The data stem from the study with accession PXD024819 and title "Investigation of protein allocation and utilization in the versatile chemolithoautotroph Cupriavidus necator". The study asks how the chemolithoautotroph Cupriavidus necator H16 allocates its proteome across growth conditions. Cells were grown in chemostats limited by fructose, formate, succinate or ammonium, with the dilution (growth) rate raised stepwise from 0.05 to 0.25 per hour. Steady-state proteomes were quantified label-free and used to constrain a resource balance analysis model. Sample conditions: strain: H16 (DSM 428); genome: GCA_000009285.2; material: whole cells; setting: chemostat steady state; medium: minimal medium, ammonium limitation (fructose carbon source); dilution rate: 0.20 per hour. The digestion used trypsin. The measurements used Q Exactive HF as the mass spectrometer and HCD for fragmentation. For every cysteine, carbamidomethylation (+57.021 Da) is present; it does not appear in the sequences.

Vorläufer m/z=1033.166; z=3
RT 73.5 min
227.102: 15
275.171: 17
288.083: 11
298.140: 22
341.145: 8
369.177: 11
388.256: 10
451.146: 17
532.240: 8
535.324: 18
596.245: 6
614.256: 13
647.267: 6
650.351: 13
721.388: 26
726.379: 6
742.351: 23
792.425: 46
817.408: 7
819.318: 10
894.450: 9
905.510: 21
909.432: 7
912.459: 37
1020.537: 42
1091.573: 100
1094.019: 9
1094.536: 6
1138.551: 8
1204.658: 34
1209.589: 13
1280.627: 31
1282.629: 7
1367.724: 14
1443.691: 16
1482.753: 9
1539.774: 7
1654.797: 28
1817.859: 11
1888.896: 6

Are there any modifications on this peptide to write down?
Yes, the peptide carries deamidation on N15.

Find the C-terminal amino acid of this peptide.
Lysine (K)

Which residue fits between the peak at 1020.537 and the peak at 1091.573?
Gap: 71.036 | Match: alanine (A) | Residue mass: 71.037

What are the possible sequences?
{"GLKPGDASWPEAAYN[Deamidated]GDYIADIAADFLAGK": "98%"}

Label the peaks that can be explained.
int(PE): 227.10
y(3): 275.17
int(N[Deamidated]GD): 288.08
int(PEA): 298.14
int(PGDA): 341.15
int(PEAA): 369.18
y(4): 388.26
int(YN[Deamidated]GD): 451.15
int(PEAAY): 532.24
y(5): 535.32
int(PGDASW): 614.26
int(PEAAYN[Deamidated]): 647.27
y(6): 650.35
y(7): 721.39
b(8): 726.38
y(8): 792.43
b(9)-H2O: 894.45
y(9): 905.51
y(17)^2: 909.43
b(9): 912.46
y(10): 1020.54
y(11): 1091.57
b(11): 1138.55
y(12): 1204.66
b(12): 1209.59
b(13): 1280.63
y(13): 1367.72
b(14): 1443.69
y(14): 1482.75
y(15): 1539.77
y(16): 1654.80
y(17): 1817.86
y(18): 1888.90

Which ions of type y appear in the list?
y3, y4, y5, y6, y7, y8, y9, y10, y11, y12, y13, y14, y15, y16, y17 and y18.

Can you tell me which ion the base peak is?
It is y(11) at m/z 1091.573: the last 11 residues (ADIAADFLAGK), charge 1+.

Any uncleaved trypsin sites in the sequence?
No.

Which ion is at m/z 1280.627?
Peak m/z 1280.627 -> b(13): the first 13 residues (GLKPGDASWPEAA), charge 1+.